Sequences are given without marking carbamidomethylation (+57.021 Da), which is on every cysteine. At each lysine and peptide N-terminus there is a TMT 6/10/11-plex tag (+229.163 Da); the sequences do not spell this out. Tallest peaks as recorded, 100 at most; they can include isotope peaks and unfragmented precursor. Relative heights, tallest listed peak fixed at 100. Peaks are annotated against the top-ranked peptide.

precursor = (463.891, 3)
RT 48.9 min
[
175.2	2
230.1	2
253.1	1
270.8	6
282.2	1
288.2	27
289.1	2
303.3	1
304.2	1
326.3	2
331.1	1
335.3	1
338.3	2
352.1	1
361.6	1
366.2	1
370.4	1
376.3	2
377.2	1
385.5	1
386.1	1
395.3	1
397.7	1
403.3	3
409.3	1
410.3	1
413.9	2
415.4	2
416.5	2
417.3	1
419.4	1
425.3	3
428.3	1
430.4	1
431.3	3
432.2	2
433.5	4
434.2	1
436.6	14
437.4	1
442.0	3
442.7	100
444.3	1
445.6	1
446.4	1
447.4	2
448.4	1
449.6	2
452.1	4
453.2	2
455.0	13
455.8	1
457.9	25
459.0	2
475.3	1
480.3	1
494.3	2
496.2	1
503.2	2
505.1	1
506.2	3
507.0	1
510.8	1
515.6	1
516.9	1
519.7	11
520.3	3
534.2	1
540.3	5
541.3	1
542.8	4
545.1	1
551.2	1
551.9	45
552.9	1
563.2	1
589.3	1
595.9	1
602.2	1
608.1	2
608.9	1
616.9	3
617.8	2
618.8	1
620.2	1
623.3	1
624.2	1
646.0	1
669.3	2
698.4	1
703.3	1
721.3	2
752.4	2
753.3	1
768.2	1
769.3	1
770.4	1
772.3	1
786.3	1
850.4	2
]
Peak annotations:
- 175.2: y1+
- 288.2: y2+
- 403.3: y3+
- 442.7: y8++
- 457.9: p-H2O+++
- 494.3: b7++
- 506.2: b2+
- 507.0: b2+ isotope
- 540.3: y4+
- 541.3: y4+ isotope
- 542.8: b8-H2O++
- 551.9: b8++
- 752.4: y6-H2O+
- 753.3: y6-H2O+ isotope
- 850.4: b6+
Peptide call: M[Oxidation]EGGTEHDLR [0.99]
Modifications: oxidation on M1
Elemental formula: C53[13C]4H93N16[15N]O21S
Theoretical neutral mass: 1388.6557 Da
Intensity explained: 59%

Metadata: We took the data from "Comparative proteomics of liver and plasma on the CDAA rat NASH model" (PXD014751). Organism(s): Rattus norvegicus. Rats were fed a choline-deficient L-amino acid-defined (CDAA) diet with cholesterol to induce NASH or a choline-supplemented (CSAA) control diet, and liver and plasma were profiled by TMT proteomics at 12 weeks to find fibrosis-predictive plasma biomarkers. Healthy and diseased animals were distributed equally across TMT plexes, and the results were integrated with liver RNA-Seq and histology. Sample details: strain: Han Wistar (RjHan:WI); time: 12 weeks on diet; diet: CDAA and CSAA animals mixed in one TMT plex. Digest: trypsin. Fragmentation by CID; spectra measured on Orbitrap Fusion Lumos. MS2 resolution: low (0.5 m/z tolerance).